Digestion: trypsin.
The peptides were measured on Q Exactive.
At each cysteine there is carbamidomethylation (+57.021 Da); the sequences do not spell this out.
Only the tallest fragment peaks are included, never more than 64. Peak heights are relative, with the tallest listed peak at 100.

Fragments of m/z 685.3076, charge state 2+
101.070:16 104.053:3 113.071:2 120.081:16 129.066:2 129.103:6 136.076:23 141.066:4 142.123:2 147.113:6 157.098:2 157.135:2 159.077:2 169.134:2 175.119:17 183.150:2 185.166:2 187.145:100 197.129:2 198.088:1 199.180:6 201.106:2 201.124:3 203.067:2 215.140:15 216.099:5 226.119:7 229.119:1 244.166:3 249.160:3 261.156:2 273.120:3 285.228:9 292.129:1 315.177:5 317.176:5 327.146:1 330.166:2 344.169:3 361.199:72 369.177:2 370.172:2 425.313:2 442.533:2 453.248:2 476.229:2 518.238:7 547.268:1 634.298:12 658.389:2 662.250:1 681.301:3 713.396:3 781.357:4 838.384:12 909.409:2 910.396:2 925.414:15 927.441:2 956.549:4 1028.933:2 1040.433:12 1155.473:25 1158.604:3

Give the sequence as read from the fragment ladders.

The precursor m/z of 685.3076 at charge 2+ translates to a neutral mass of 1368.601 Da.

y fragments, read from the C-terminus, starting with one water and one proton (19.018):
y1 175.119: +156.101 = R
y2 361.199: +186.080 = W
y3 476.229: +115.030 = D
y4 547.268: +71.039 = A
y5 634.298: +87.030 = S
y6 781.357: +147.059 = F
y7 838.384: +57.027 = G
y8 925.414: +87.030 = S
y9 1040.433: +115.019 = D
y10 1155.473: +115.040 = D
MH+ exceeds the last y ion by 214.13, corresponding to a gap consistent with L/I + T

b series, read from the N-terminus, starting from a proton (1.007):
b2 215.140: +214.133 = a gap consistent with L/I + T
b3 330.166: +115.026 = D

These steps get as far as [214.133]DDSGFSADWR, leaving the gaps open.

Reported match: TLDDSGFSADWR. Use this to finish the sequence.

Gap 214.133 -> TL (214.132)
Its calculated mass is 1368.595 Da, and the precursor gives 1368.601.

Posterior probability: 99%
Peak annotations: [(175.12, "y1"), (361.20, "y2"), (476.23, "y3"), (547.27, "y4"), (634.30, "y5"), (781.36, "y6"), (838.38, "y7"), (925.41, "y8"), (1040.43, "y9"), (1155.47, "y10"), (215.14, "b2"), (330.17, "b3"), (344.17, "y2-17"), (197.13, "b2-18"), (187.15, "a2"), (141.07, "int. SA-18"), (159.08, "int. SA"), (201.12, "int. LD-28"), (203.07, "int. DS"), (229.12, "int. LD"), (292.13, "int. SGF"), (120.08, "Imm-F")]